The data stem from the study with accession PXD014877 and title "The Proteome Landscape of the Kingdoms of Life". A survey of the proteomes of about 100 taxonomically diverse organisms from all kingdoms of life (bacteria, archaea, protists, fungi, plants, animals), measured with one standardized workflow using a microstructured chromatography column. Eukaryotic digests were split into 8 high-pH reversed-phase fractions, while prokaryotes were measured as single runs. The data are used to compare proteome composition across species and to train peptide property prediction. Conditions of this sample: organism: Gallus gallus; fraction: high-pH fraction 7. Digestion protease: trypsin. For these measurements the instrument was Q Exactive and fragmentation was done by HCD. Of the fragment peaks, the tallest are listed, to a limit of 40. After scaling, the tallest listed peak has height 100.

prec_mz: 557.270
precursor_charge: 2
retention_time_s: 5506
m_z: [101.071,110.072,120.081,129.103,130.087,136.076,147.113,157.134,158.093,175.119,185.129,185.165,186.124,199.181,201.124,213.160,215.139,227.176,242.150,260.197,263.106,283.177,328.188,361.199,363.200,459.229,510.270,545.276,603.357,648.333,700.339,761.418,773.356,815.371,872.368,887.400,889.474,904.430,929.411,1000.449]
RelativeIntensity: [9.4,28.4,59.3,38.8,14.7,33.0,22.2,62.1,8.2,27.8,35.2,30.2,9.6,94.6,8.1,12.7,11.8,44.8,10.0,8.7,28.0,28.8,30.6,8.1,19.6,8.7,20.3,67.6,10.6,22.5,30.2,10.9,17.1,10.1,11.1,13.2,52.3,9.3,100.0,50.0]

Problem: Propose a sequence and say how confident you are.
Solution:
#1 LAGGDW[Trp->Kynurenin]FTSR, fairly confident, 90%

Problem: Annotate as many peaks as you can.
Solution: Imm-F (120.08) | a(2) (157.13) | y(1)-NH3 (158.09) | y(1) (175.12) | b(2) (185.13) | b(3) (242.15) | y(3) (363.20) | y(4) (510.27) | y(5) (700.34) | y(6) (815.37) | y(8) (929.41) | y(9) (1000.45)